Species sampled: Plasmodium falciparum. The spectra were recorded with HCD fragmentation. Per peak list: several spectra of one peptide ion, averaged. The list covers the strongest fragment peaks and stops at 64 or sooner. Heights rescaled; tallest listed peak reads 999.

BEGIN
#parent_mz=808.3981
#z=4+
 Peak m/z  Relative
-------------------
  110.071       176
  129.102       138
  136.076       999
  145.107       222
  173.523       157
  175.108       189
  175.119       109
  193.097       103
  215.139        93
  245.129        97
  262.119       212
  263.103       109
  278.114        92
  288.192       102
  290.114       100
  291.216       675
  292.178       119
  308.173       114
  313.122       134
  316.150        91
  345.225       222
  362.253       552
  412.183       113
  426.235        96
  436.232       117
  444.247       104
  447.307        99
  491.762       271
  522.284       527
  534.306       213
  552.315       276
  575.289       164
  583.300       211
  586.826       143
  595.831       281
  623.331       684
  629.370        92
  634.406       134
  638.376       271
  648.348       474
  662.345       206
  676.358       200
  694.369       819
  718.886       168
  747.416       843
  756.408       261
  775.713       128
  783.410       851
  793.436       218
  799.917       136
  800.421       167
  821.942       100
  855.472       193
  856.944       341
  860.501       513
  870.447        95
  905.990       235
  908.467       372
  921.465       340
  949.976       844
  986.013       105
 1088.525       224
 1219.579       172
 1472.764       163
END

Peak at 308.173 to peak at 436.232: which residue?
The spacing comes out at 128.059. That corresponds to glutamine (Q), residue mass 128.059.

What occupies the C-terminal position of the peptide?
Lysine (K).

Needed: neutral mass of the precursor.
That works out to 3229.563 Da: (m/z − 1.00728) × 4.

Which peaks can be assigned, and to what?
* 291.216 = y1+ +K[+144.1021]
* 362.253 = y2+ +A
* 522.284 = y3+ +C[+57.0215]
* 623.331 = y4+ +T
* 694.369 = y5+ +A
* 793.436 = y6+ +V
* 908.467 = y7+ +D
* 308.173 = b1+ +[+144.1021]-Y
* 436.232 = b2+ +Q
* 583.300 = b3+ +F
* 662.345 = b9++
* 718.886 = b10++ +L
* 783.410 = b11++ +E
* 856.944 = b12++ +F
* 921.465 = b13++ +E
* 949.976 = b14++ +G
* 1088.525 = b16++ +YN
* 1219.579 = b18++ +FD
* 345.225 = y2-NH3+
* 676.358 = y5-H2O+
* 595.831 = b8-H2O++
* 262.119 = internal NF
* 263.103 = internal FD
* 278.114 = internal YN
* 136.076 = imm(Y)
* 145.107 = tag ion

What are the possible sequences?
[+144.1021]-YQFINIERDLEFEGYNFDVATC[+57.0215]AK[+144.1021] [almost certain]

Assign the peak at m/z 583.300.
mz=583.300; ion=b3+; description=the first 3 residues (YQF), charge 1+